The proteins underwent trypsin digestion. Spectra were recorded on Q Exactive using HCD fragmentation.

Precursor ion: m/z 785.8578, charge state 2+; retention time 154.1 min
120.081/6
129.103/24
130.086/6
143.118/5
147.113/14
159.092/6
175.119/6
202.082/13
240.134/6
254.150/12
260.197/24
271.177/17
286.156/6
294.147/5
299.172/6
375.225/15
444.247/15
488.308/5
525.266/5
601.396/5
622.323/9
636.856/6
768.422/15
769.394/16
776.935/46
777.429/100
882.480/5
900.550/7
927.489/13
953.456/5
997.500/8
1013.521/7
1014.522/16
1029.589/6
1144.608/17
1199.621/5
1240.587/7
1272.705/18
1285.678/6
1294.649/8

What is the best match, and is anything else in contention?
SNEDQDIFSQLM[Oxidation]K
ID confidence: 99%

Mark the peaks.
| m/z | ion |
|---|---|
| 120.081 | imm(F) |
| 129.103 | y1-H2O |
| 130.086 | y1-NH3 |
| 147.113 | y1 |
| 202.082 | b2 |
| 294.147 | y2 |
| 622.323 | y5 |
| 769.394 | y6 |
| 882.480 | y7 |
| 997.500 | y8 |
| 1240.587 | y10 |

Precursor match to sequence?
By calculation the m/z is 785.8563, which means an error of +1.9 ppm.

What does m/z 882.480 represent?
m/z 882.480 represents y7, namely the last 7 residues (IFSQLMK), charge 1+.

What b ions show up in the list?
b2.